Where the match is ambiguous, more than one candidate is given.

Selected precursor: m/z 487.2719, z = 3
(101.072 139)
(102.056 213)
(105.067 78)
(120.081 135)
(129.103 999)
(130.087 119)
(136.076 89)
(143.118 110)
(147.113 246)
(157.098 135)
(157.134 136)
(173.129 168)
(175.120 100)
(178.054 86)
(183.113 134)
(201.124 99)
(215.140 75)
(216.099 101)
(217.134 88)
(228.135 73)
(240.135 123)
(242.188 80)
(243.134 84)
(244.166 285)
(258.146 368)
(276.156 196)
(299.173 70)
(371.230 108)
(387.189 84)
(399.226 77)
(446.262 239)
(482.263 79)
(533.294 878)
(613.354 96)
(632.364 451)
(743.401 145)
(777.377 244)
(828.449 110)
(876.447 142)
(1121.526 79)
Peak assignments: y1 147.113 | y2 276.156 | y4 446.262 | y5 533.294 | y6 632.364 | b2 242.188 | b3 371.230 | b5 613.354 | b7 828.449 | y1-H2O 129.103 | y1-NH3 130.087 | y2-H2O 258.146 | y7-NH3 743.401 | EL-CO internal 215.140 | SQ internal 216.099 | EL internal 243.134 | SGLE internal 387.189 | immonium Q 101.072 | immonium E 102.056
Proposed sequence: LKELESQVSGLEK - firm
Mods: none; Calculated mass: 1458.7930 Da; Share of listed intensity explained: 65%; Bonds covered: 8 of 12; Species: Homo sapiens; Order not shown by the fragments: L1-K2, L4-E5, S6-Q7, G10-L11
Probable co-eluting peptide: GVAINMVTEEDKR [z=3] - b2 157.098 | y1 175.120 | b3 228.135 | y6 777.377 | y7 876.447 | y9 1121.526

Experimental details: Species sampled: Homo sapiens. The sample: strain: Huh7.5; material: hepatoma cells; treatment: transfected with eYFP-ATZ; extract: GFP-Trap pull-down of eYFP-ATZ. The protease here was trypsin. Fragmentation technique: HCD.